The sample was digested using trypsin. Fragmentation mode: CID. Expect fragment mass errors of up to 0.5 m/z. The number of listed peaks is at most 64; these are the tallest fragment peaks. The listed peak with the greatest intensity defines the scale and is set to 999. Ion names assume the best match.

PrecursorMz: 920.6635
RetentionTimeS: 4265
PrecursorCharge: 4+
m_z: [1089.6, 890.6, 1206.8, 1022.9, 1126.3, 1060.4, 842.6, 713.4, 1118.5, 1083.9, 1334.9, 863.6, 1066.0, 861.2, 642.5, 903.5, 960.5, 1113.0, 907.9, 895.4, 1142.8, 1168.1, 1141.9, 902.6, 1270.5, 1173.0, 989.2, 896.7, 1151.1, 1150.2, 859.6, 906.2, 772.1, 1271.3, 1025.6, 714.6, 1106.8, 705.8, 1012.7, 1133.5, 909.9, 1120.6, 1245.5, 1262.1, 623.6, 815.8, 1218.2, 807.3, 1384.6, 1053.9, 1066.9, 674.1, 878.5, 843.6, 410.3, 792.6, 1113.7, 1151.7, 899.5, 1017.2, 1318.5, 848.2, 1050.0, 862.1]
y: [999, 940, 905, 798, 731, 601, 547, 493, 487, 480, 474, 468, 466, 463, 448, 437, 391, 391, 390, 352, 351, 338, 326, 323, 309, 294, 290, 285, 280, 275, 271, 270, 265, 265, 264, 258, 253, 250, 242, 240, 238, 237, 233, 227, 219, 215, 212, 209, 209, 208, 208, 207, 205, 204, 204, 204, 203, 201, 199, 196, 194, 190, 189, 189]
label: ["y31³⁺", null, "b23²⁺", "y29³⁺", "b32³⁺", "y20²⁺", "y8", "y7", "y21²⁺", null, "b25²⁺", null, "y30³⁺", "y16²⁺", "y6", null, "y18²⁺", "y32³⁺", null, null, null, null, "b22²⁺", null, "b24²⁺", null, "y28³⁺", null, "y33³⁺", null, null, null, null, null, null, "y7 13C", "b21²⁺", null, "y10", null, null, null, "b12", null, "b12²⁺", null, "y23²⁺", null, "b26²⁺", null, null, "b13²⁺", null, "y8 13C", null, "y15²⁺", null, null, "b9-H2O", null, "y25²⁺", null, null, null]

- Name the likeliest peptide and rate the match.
  NDNAAETSNKEATVDAEAQHDAEQQVAEAHAEASK, probability 98%

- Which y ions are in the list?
  y6, y7, y8, y10, y15, y16, y18, y20, y21, y23, y25, y28, y29, y30, y31, y32 and y33.

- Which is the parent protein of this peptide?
  Uncharacterized protein (NWMN_0375, A0A0H3K6Y4), residues 242 to 276.

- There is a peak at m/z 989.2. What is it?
  The ion at m/z 989.2 is y28³⁺, corresponding to the last 28 residues (SNKEATVDAEAQHDAEQQVAEAHAEASK), charge 3+.